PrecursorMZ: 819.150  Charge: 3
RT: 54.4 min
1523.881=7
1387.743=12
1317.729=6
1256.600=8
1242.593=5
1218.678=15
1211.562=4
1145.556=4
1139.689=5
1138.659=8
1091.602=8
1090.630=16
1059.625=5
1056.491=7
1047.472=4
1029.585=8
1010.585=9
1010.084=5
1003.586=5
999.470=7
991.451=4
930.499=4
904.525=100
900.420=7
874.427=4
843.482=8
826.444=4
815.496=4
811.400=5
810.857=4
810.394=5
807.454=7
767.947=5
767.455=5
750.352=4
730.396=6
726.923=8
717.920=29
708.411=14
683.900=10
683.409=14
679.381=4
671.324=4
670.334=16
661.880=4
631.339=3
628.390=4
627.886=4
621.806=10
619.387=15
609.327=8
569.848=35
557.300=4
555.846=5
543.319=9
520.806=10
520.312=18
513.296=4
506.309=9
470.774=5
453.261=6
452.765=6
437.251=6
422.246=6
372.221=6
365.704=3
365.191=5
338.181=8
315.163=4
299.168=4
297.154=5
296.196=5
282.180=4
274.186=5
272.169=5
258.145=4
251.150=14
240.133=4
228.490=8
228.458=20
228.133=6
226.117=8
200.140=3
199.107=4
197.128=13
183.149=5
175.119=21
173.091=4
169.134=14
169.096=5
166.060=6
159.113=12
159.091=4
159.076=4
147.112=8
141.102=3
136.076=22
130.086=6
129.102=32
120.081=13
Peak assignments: 904.53 = y8, 569.85 = b10++, 717.92 = b13-H2O++, 136.08 = imm Y, 175.12 = y1, 520.31 = b9++, 1090.63 = y10, 619.39 = b11++, 1218.68 = y11, 708.41 = y6, 683.41 = b12++, 169.13 = PV-CO internal, 197.13 = PV internal, 1010.59 = y18++ M+1, 843.48 = b7, 338.18 = b3, 609.33 = y5, 726.92 = b13++, 228.13 = VQ internal, 437.25 = b4, 422.25 = b7++, 452.77 = y8++, 1317.73 = y12, 730.40 = b6, 274.19 = y2, 470.77 = b8++, 1059.63 = y19++, 1003.59 = y9, 296.20 = PVV internal, 297.15 = VQS-H2O internal, 1010.08 = y18++, 767.95 = b14-NH3++, 767.46 = b14-H2O++, 815.50 = a7, 315.16 = VQS internal, 173.09 = TA internal, 200.14 = VQ-CO internal, 365.70 = b6++, 631.34 = PVVYTA internal
Peptide matches:
1. LSHVHRIPVVVQSVPVVYTAVR [99%]
Modified residues: none
Monoisotopic mass: 2454.4223 Da
Bond coverage: 15 of 21
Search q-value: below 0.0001
Protein: Krueppel-like factor 12 (KLF12, Q9Y4X4)
Protein positions: 180-201
Taxon: Homo sapiens
Measured neutral mass: 2454.428 Da
Residues the ladder does not order: L1-H3, H5-R6, P15-V16, Y18-A20

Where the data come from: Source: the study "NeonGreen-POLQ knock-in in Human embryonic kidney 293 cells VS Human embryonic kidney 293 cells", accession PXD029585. Organism(s): Homo sapiens. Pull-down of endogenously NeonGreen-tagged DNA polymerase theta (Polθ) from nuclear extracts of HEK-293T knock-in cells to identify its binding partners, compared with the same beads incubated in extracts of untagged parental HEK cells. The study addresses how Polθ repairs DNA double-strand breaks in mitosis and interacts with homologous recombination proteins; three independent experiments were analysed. Conditions of this sample: strain: HEK-293T; material: nuclear extract; extract: mNeonGreen-Trap immunoprecipitation. The sample was digested using trypsin. MS/MS on Orbitrap Exploris 480, fragmentation by HCD.